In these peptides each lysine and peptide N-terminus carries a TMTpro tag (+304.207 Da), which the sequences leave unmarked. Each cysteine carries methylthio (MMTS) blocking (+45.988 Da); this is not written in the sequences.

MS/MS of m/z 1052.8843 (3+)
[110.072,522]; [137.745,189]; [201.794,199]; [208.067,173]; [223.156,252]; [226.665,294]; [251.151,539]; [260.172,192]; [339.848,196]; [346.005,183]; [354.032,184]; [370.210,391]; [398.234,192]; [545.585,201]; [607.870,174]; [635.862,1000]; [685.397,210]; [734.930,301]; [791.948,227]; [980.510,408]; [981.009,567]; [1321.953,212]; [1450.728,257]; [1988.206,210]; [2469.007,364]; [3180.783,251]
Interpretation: TSKETDVVNFDDIASSENLLHLT, probability 0.90
Mods: only the fixed ones | Chemical formula: C125[13C]14H224N30[15N]4O48 | Backbone bonds with an ion: 6 of 22 | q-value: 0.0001 | Observed mass: 3155.631 Da | Peptide ends: one end was not made by the enzyme | Residues the ladder does not order: T1-D6, F10-D12, I13-L20, H21-T23
Peak labels:
110.072: H immonium
370.210: y3
635.862: b6++
685.397: b7++
734.930: b8++
791.948: b9++
980.510: b12++
981.009: b12++ isotope

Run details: The origin of the sample is Homo sapiens. Proteolysis: trypsin. Precursors were fragmented using HCD; instrument: Orbitrap Exploris 480.